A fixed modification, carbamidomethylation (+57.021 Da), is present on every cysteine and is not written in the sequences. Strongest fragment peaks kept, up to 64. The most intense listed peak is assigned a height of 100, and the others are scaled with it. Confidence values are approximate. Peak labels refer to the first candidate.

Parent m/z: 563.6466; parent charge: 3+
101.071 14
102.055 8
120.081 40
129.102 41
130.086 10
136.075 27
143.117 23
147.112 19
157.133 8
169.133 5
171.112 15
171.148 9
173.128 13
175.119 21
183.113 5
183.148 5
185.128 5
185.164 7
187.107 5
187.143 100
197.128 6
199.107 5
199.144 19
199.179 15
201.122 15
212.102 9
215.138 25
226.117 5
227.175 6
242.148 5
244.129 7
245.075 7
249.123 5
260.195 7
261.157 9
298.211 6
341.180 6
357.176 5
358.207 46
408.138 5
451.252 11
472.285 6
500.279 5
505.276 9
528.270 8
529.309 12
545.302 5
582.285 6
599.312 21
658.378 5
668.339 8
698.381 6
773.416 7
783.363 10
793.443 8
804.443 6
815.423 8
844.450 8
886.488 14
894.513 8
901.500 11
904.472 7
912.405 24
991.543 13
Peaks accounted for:
147.112	y1
260.195	y2
793.443	y7
991.543	y9
171.112	b2
599.312	b6
698.381	b7
129.102	y1-H2O
130.086	y1-NH3
199.107	b4-NH3(2+)
582.285	b6-NH3
341.180	b7-NH3(2+)
143.117	a2
357.176	PTGT internal
120.081	imm F
Match: AVDKNAVPTGTDLFLK (probable, 90%)
Modifications: none
Monoisotopic mass: 1687.9145 Da
Explained intensity: 28%
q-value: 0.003
Precursor neutral mass: 1687.918 Da

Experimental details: The digesting enzyme was trypsin. The peptides were measured on Q Exactive HF.